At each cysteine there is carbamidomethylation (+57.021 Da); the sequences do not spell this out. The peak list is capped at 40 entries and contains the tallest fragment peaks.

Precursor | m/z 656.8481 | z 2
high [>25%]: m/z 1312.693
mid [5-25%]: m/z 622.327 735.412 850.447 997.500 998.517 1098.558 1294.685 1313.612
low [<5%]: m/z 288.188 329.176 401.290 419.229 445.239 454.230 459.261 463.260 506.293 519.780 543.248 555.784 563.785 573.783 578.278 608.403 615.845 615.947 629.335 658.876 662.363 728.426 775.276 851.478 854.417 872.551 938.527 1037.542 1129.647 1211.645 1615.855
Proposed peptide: K[hydroxyisobutyryl]TFDLYANVR, high
Theoretical neutral mass: 1311.6823 Da
Explained intensity: 26%
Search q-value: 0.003
From protein: Isocitrate dehydrogenase [NAD] subunit alpha, mitochondrial (Idh3a, Q9D6R2)
Taxon: Mus musculus
Identified fragments: y4 = 459.261 | y5 = 622.327 | y6 = 735.412 | y7 = 850.447 | y8 = 997.500 | y9 = 1098.558 | b3 = 463.260 | b4 = 578.278 | b6 = 854.417 | b3-H2O = 445.239 | b7-H2O 2+ = 454.230 | a2 = 288.188

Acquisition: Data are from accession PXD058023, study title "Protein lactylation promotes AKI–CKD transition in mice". Organism of origin: Mus musculus. Sample conditions: material: kidney. Proteins were subjected to digestion with trypsin. Instrument of acquisition: timsTOF Pro. Fragment m/z values are singly charged equivalents where a charge could be assigned, and as recorded otherwise.